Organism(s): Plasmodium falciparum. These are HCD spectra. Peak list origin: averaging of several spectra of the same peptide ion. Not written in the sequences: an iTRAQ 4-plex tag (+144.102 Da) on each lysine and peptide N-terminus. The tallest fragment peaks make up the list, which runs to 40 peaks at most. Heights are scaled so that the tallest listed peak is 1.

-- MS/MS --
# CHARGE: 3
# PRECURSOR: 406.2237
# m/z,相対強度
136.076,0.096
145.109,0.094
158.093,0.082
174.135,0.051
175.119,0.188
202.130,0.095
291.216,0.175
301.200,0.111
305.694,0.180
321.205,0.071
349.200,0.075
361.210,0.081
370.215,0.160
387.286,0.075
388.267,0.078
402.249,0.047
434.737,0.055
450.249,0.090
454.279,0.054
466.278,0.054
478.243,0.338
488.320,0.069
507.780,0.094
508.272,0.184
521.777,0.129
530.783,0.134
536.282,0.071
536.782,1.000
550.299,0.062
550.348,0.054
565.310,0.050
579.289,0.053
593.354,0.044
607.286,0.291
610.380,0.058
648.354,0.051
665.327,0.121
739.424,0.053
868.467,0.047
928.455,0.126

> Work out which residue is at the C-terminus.
R (arginine).

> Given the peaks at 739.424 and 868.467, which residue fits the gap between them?
The residue matching the gap of 129.043 is glutamate (E), residue mass 129.043.

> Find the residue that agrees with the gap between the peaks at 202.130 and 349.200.
Measured gap 147.070 versus residue mass 147.068: a match to phenylalanine (F).

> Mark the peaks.
175.119: y1+ +R | 610.380: y3+ +YK | 305.694: y3++ | 739.424: y4+ +E | 370.215: y4++ | 868.467: y5+ +E | 434.737: y5++ | 508.272: y6++ +F | 202.130: b1+ +G | 349.200: b2+ +F | 478.243: b3+ +E | 607.286: b4+ +E | 521.777: b6++ +YK | 158.093: y1-NH3+ | 593.354: y3-NH3+ | 361.210: y4-H2O++ | 174.135: a1+ | 321.205: a2+ | 450.249: a3+ | 579.289: a4+ | 565.310: EYK internal | 136.076: immonium Y | 145.109: cleaved tag

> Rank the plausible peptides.
  GFEEYKR	0.99

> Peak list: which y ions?
y1, y3, y4, y5 and y6.